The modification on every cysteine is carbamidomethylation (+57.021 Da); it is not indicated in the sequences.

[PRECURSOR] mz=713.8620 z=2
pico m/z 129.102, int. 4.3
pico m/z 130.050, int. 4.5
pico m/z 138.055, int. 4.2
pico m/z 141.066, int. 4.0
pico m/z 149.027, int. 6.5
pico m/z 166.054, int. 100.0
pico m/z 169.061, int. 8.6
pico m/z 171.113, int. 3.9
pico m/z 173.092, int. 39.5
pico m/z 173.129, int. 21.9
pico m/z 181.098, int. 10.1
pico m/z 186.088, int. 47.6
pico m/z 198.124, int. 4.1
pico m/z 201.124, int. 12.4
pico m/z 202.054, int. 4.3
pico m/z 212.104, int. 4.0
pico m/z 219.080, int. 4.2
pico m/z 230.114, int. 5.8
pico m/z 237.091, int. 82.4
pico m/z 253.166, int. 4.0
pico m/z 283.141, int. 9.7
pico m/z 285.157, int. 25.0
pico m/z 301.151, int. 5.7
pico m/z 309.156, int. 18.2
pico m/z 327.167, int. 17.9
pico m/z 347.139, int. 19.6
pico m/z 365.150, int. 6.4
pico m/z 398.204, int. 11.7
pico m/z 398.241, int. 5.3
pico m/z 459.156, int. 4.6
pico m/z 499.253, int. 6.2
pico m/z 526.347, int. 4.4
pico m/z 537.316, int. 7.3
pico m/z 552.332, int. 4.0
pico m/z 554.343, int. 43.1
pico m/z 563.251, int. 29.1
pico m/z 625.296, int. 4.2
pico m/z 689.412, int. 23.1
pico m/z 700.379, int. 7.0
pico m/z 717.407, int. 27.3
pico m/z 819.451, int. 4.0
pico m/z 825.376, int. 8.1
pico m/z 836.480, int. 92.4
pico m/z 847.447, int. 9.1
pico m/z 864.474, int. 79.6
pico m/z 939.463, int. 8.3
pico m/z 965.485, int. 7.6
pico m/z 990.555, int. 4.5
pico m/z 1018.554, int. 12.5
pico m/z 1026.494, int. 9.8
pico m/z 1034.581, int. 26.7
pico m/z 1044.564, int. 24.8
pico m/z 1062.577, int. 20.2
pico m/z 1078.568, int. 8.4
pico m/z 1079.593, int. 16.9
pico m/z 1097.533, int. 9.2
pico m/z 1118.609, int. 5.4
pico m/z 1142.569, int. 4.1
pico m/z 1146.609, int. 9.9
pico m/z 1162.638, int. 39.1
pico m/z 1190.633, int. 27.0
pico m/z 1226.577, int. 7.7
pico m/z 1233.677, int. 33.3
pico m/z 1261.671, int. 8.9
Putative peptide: ANVIRYFPTQAM(+15.99) (confidence 0.99)
Molecular formula: C64H99N17O18S
Monoisotopic mass: 1425.7075 Da
Matched intensity: 82%
Termini: one end was not made by the enzyme
Assignments: 166.054 [y1], 237.091 [y2], 365.150 [y3], 563.251 [y5], 1142.569 [y9], 186.088 [b2], 285.157 [b3], 398.241 [b4], 554.343 [b5], 717.407 [b6], 864.474 [b7], 1062.577 [b9], 1190.633 [b10], 1261.671 [b11], 173.092 [y2-CH4SO], 219.080 [y2-H2O], 301.151 [y3-CH4SO], 347.139 [y3-H2O], 499.253 [y5-CH4SO], 965.485 [y8-CH4SO], 1078.568 [y9-CH4SO], 169.061 [b2-NH3], 537.316 [b5-NH3], 700.379 [b6-NH3], 847.447 [b7-NH3], 1044.564 [b9-H2O], 526.347 [a5], 689.412 [a6], 836.480 [a7], 1034.581 [a9], 1162.638 [a10], 1233.677 [a11], 212.104 [int TQ-H2O], 230.114 [int TQ], 309.156 [int PTQ-H2O], 327.167 [int PTQ], 398.204 [int PTQA]

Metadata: Sample from Caenorhabditis elegans. Sample details: strain: syp-4::ha(ie29); gfp::cosa-1(meIs8); genotype: HA-tagged SYP-4, GFP-tagged COSA-1; material: meiotic nuclei from germline; time: young adult (48 hours after L1); medium: peptone-enriched nematode growth medium with E. coli OP50; treatment: bait: anti-HA antibody (SYP-4::HA); extract: anti-HA immunoprecipitation, in-gel digestion. Digestion enzyme: chymotrypsin.